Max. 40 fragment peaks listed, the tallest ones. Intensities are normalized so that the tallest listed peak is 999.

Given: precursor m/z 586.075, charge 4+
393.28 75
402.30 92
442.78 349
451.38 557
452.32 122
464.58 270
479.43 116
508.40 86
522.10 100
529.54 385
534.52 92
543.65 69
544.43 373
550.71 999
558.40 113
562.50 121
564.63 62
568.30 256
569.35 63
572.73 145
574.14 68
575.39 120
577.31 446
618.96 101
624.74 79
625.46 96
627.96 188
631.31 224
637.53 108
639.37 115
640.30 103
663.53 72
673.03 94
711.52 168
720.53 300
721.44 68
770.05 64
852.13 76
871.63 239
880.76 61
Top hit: [TMTpro]-AAALATVNAWAEQTGMK[TMTpro]
Conf.: 99%
Next best: none close
Modified residues: a TMTpro tag on the N-terminus and a TMTpro tag on K17; Chemical formula: C91[13C]14H171N23[15N]4O30S; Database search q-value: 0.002; Organism: Homo sapiens; Precursor neutral mass: 2340.271 Da; Residues the ladder does not order: A1-L4, A5-T6, E12-T14
Explained peaks: y1 at 451.38 | y3 at 639.37 | y8^2 at 627.96 | y9^2 at 663.53 | y10^2 at 720.53 | y11^2 at 770.05 | b4 at 631.31 | b9^2 at 544.43 | b10^2 at 637.53 | b11^2 at 673.03 | b14^2 at 852.13 | b15^2 at 880.76 | y10-H2O^2 at 711.52 | b15-H2O^2 at 871.63 | y1 iso1 at 452.32

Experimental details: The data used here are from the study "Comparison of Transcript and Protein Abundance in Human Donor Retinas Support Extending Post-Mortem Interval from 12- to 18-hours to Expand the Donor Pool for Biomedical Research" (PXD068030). Source organism: Homo sapiens. Experimental condition: material: retina (macular punch inferior to fovea); mixed in multiplex: post-mortem interval 12 h and 18 h, 7 donors; fraction: high pH fraction 35% acetonitrile. Proteins were proteolysed with trypsin. Run on Orbitrap Eclipse, fragmented with CID. The fragment scans are low resolution (about ±0.5 m/z).